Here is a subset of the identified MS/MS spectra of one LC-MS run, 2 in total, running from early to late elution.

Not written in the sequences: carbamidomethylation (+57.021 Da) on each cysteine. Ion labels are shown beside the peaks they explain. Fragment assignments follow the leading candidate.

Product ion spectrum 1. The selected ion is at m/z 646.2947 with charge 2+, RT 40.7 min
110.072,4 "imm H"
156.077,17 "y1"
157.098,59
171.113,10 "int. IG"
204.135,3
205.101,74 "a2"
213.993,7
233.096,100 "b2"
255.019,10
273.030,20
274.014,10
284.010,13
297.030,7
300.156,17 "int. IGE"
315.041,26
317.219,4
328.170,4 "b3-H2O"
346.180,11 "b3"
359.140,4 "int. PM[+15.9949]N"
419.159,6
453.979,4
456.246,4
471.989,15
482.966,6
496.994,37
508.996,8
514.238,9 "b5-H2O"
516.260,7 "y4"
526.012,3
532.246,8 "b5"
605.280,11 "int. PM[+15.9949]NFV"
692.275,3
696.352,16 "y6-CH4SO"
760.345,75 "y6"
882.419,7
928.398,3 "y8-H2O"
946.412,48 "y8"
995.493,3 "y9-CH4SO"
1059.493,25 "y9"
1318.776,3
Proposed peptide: TMIGEPM[+15.9949]NFVH (99%)
Modified residues: oxidation on M7
Protein's organism: Homo sapiens

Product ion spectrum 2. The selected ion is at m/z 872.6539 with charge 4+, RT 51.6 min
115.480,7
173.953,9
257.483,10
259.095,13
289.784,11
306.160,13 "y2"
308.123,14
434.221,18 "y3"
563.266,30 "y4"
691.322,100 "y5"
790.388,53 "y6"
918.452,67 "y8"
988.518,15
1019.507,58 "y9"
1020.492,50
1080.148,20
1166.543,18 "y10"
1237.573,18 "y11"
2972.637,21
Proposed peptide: EPMNFVHLTHIGSGEMGAGDGLAM[+15.9949]TGAVQEQMR (90%)
Modified residues: oxidation on M24
Protein's organism: Homo sapiens

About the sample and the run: Sample from Homo sapiens. Dissociation method: HCD.